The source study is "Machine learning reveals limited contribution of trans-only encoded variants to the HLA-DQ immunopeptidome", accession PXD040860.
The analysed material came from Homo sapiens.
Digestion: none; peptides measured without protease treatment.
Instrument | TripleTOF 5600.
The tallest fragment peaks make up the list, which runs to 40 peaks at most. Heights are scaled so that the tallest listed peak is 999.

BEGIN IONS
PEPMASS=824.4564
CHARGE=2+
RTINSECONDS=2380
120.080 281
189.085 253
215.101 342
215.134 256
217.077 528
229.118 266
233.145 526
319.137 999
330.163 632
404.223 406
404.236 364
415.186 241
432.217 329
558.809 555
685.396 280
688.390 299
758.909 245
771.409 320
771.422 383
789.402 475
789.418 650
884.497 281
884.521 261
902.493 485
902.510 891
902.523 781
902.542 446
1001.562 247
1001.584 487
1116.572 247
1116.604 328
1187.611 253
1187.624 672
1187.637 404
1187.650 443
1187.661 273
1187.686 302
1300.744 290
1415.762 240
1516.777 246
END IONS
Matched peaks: [(120.080, "Imm-F"), (215.101, "internal-VD"), (215.134, "y2-H2O"), (229.118, "internal-LD"), (233.145, "y2"), (319.137, "b3"), (330.163, "y3-H2O"), (404.223, "a4"), (415.186, "b4-NH3"), (432.217, "b4"), (558.809, "b11(2+)"), (688.390, "b7"), (758.909, "b15(2+)"), (771.409, "b8-H2O"), (789.418, "b8"), (884.497, "b9-H2O"), (902.510, "b9"), (1001.584, "b10"), (1116.604, "b11"), (1187.637, "b12"), (1300.744, "b13"), (1415.762, "b14"), (1516.777, "b15")]
Match: FGNIKGATIVDALDTL
Match confidence: confident
Modifications: none; Formula: C74H122N18O24; Calculated monoisotopic mass: 1646.8879 Da; Precursor error: +6.3 ppm; Matched intensity: 59%; Cleavages seen: 11 of 15; Species: Homo sapiens; Observed mass: 1646.898 Da; Residues the ladder does not order: F1-N3, K5-A7